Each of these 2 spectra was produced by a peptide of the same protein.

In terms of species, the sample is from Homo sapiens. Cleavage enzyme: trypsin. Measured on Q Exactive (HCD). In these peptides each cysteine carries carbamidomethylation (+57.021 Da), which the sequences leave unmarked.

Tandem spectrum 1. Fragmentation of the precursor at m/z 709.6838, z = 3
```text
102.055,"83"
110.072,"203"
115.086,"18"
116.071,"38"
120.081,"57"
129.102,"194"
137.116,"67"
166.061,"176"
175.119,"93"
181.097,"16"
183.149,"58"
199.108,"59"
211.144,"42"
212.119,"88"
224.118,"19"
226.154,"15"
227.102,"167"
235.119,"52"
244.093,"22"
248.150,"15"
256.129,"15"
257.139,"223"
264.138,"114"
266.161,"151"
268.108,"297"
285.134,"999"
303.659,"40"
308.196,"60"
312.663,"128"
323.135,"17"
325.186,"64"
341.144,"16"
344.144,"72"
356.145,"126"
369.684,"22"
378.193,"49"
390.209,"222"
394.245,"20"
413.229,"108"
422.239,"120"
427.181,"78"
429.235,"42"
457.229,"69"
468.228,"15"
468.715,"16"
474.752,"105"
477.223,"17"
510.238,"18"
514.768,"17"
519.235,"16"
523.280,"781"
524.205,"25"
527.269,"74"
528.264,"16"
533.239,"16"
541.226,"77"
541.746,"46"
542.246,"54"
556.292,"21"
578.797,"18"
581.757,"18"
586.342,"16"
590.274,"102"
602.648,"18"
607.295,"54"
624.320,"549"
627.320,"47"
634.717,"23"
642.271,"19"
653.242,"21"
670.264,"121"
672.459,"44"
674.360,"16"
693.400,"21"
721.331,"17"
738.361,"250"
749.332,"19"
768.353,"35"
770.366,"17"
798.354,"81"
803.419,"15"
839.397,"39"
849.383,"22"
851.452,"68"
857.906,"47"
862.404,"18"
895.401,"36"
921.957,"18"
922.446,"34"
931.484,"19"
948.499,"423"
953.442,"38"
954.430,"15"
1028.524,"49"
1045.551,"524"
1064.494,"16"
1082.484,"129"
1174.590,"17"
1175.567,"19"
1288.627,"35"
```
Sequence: FHKPEEANEPPLNPHGSAR
Certainty: very high
Not ruled out: nothing close
Identified fragments:
175.119	y1
390.209	y4
527.269	y5
264.138	y5^2
624.320	y6
312.663	y6^2
738.361	y7
369.684	y7^2
851.452	y8
948.499	y9
474.752	y9^2
1045.551	y10
523.280	y10^2
1174.590	y11
1288.627	y12
857.906	y16^2
921.957	y17^2
285.134	b2
413.229	b3
839.397	b7
953.442	b8
477.223	b8^2
1082.484	b9
541.746	b9^2
590.274	b10^2
510.238	y5-NH3
607.295	y6-NH3
303.659	y6-H2O^2
721.331	y7-NH3
931.484	y9-NH3
1028.524	y10-NH3
514.768	y10-NH3^2
578.797	y11-H2O^2
468.715	b8-NH3^2
533.239	b9-NH3^2
581.757	b10-NH3^2
257.139	a2
183.149	int PL-CO
199.108	int PE-CO
211.144	int PL
226.154	int KP
227.102	int PE
235.119	int PH
244.093	int NE
266.161	int HK
308.196	int PPL
323.135	int NEP-H2O
325.186	int PLN
341.144	int NEP
356.145	int PEE
422.239	int PPLN
427.181	int PEEA
541.226	int PEEAN
670.264	int PEEANE
102.055	imm(E)
110.072	imm(H)
120.081	imm(F)
542.246	b9^2 iso1

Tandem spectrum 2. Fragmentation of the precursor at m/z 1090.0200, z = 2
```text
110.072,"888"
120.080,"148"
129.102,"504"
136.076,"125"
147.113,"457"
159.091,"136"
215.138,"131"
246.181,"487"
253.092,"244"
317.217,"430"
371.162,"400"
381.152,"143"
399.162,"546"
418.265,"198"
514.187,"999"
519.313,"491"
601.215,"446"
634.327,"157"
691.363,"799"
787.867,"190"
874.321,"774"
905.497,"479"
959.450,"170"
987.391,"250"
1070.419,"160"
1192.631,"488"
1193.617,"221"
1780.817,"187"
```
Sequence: SSSHDSGTDITSVTLGDTTAVK
Certainty: very high
Not ruled out: nothing close
Identified fragments:
147.113	y1
246.181	y2
317.217	y3
418.265	y4
519.313	y5
691.363	y7
905.497	y9
1192.631	y12
399.162	b4
514.187	b5
601.215	b6
874.321	b9
987.391	b10
129.102	y1-H2O
381.152	b4-H2O
215.138	int IT
253.092	int HD
110.072	imm(H)

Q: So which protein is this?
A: Histone-lysine N-methyltransferase 2A (KMT2A, Q03164).